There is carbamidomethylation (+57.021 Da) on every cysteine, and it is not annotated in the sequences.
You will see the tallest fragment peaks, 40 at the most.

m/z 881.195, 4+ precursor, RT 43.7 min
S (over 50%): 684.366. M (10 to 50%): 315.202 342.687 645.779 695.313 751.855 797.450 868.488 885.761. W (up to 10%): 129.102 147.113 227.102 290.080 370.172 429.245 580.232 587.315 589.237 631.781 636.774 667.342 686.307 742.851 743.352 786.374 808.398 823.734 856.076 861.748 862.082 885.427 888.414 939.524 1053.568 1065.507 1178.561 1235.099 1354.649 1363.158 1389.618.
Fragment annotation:
147.113: y1
315.202: y3
429.245: y4
587.315: y6
684.366: y7
342.687: y7 2+
797.450: y8
868.488: y9
939.524: y10
1053.568: y11
290.080: b2
589.237: b9 2+
645.779: b10 2+
1389.618: b11
695.313: b11 2+
751.855: b12 2+
808.398: b13 2+
888.414: b14 2+
1065.507: b17 2+
1178.561: b19 2+
1235.099: b20 2+
823.734: b20 3+
861.748: b21 3+
885.427: b22 3+
1363.158: b23 2+
129.102: y1-H2O
667.342: y7-NH3
580.232: b9-H2O 2+
636.774: b10-H2O 2+
686.307: b11-H2O 2+
742.851: b12-H2O 2+
1354.649: b23-NH3 2+
227.102: PE internal
370.172: PSAN internal
743.352: b12-H2O 2+ iso1
862.082: b21 3+ iso1
885.761: b22 3+ iso1
Best hit: ECYQSHRDTIVLLCKPEPELNAAIPSANPAK
Estimated confidence: 99%
PTMs: only the fixed ones | Chemical formula: C152H245N43O49S2 | Calculated monoisotopic mass: 3520.7443 Da | Explained intensity: 97% | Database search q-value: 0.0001 | Organism: Homo sapiens

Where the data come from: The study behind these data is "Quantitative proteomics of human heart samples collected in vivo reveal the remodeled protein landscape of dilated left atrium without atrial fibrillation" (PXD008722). The biological material was derived from Homo sapiens. Conditions of this sample: material: right atrium biopsy; clinical group: mitral valve regurgitation; fraction: 8. Protease for the digest: trypsin. Note that the data were acquired on Q Exactive with HCD fragmentation.